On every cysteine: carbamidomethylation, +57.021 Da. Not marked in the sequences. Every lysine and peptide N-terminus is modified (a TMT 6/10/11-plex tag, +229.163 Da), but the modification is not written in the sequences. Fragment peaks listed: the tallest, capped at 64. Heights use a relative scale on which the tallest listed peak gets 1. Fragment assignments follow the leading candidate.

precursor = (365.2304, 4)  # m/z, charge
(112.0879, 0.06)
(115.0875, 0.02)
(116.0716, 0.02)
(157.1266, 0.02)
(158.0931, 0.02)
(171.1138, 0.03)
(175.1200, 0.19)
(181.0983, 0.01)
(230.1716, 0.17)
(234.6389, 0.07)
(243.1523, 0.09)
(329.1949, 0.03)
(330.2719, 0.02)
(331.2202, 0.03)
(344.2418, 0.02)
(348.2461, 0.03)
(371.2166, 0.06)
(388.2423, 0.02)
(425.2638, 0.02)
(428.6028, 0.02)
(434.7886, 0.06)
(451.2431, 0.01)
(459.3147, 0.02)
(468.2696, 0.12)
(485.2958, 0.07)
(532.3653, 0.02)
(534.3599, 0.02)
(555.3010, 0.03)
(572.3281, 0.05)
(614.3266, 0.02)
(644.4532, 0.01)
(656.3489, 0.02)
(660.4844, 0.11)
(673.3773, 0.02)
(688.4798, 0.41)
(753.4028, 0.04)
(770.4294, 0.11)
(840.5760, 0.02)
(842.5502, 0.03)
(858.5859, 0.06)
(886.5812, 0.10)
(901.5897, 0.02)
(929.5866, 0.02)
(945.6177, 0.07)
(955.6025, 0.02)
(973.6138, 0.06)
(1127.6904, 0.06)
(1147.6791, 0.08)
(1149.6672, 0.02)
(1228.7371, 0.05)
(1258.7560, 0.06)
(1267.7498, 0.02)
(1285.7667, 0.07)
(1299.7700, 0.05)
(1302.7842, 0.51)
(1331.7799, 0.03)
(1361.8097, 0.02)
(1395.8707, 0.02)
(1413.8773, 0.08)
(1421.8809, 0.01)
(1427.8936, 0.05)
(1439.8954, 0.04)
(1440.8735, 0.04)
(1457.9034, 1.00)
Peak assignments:
y1 +R	175.1200
y3 +GR	388.2423
y4 +P	485.2958
y4++	243.1523
y5 +S	572.3281
y6 +T	673.3773
y7 +P	770.4294
b1 +T	331.2202
b2 +K	688.4798
b4 +PT	886.5812
b5 +S	973.6138
b7 +PG	1127.6904
b8+++ +R	428.6028
y1-NH3	158.0931
y3-NH3	371.2166
y4-NH3	468.2696
y4-NH3++	234.6389
y5-NH3	555.3010
y6-NH3	656.3489
y7-NH3	753.4028
b4-H2O++	434.7886
b5-H2O	955.6025
a2	660.4844
a4	858.5859
a5	945.6177
p	1457.9034
Imm-R-NH3	112.0879
intact tag	230.1716
Peptide: TKPTSPGRR (secure, 99%)
Modified residues: only the fixed ones | Elemental formula: C57[13C]8H114N18[15N]2O17 | Intensity explained: 67% | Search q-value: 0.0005 | Species: Cupriavidus necator | Order not fixed by the main ion series: none

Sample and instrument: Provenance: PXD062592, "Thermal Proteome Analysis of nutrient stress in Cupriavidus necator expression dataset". The sample analysed here came from Cupriavidus necator H16. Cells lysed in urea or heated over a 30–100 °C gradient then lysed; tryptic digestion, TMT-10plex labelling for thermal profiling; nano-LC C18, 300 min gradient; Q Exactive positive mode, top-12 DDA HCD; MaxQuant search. Sample details: strain: H16; material: cells. The digestion used trypsin. These spectra were measured on Q Exactive. Multiply charged fragments may be listed at their singly charged m/z, since the data were charge-deconvoluted.